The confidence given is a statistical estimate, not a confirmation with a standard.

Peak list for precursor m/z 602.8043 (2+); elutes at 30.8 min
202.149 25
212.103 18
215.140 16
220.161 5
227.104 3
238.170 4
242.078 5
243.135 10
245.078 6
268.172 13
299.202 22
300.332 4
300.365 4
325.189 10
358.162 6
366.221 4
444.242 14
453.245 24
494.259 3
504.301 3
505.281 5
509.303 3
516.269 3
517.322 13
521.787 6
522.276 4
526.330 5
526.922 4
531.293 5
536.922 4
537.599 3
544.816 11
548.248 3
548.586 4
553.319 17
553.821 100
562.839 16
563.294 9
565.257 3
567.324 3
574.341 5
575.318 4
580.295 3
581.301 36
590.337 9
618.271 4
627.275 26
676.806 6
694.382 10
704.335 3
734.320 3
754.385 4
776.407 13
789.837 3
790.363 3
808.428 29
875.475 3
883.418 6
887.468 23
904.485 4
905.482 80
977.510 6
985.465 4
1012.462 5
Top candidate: S(+79.97)K(+4.03)PNLPSESR(+6.02)
Estimated probability: 99%
Lower-ranked matches: none found
Precursor error: +3.9 ppm | Explained intensity: 59% | Cleavages seen: 5 of 9 | Taxon: Homo sapiens | Observed mass: 1203.594 Da
Assigned peaks: b2-H3PO4 at 202.15, internal-PN at 212.10, y2 at 268.17, b3-H3PO4 at 299.20, internal-PNL at 325.19, y8-H2O²⁺ at 444.24, y8²⁺ at 453.25, b5-H3PO4 at 526.33, prec-H3PO4²⁺ at 553.82, y5-H2O at 563.29, y5 at 581.30, y6 at 694.38, b6-NH3 at 704.34, y7 at 808.43, y8-H2O at 887.47, y8 at 905.48

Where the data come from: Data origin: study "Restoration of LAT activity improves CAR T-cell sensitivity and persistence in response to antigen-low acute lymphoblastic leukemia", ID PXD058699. The sample material stems from Homo sapiens. Sample conditions: strain: Jurkat (CD22BBz CAR clone) co-incubated with NALM6; material: cells; time: 15 min co-incubation; extract: phosphopeptides (TiO2 and Fe-NTA enrichment); fraction: high pH fraction 11. Digested with trypsin. Fragmentation was carried out by HCD, with Q Exactive HF-X as the instrument.